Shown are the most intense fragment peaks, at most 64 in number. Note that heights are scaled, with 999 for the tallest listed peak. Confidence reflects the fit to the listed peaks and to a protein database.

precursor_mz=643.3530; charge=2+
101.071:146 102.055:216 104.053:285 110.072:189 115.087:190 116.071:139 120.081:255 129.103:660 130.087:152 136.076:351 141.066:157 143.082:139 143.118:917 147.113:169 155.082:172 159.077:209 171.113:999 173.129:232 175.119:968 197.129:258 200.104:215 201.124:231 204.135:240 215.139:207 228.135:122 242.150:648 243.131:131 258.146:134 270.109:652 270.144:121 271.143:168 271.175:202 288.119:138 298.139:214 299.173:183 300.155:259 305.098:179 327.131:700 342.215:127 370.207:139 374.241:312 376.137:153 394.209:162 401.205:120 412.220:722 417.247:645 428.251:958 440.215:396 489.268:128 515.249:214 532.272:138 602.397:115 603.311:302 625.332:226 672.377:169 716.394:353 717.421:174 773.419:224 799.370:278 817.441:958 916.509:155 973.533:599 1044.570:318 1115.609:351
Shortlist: {"AVAAGVTLADIER": 0.90}
Mods: none; Formula: C55H96N16O19; Monoisotopic mass: 1284.7038 Da; Mass error: -9.6 ppm; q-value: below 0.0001; Protein: Histidine biosynthesis trifunctional protein (his-3, P07685); Position in protein: 365-377; Taxon: Neurospora crassa
Identified fragments: y1 (175.12), y3 (417.25), y4 (532.27), y5 (603.31), y6 (716.39), y7 (817.44), y8 (916.51), y9 (973.53), y10 (1044.57), y11 (1115.61), b2 (171.11), b3 (242.15), b5 (370.21), y4-NH3 (515.25), a2 (143.12), a5 (342.22), internal AAG (200.10), internal AGV (228.14), internal GVT (258.15), internal VAAG (299.17), internal LAD (300.16), internal TLAD (401.21), immonium E (102.06)

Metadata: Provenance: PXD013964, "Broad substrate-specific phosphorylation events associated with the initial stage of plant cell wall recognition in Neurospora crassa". Sampled organism(s): Neurospora crassa. The sample: strain: FGSC 2489; genotype: wild type; medium: Vogel's salts, pre-grown on 2% sucrose; treatment: D-galacturonic acid + L-rhamnose; dose: 1 mM each; time: 2 minute. The protein sample was treated with trypsin for digestion. What were the spectra measured on? Q Exactive.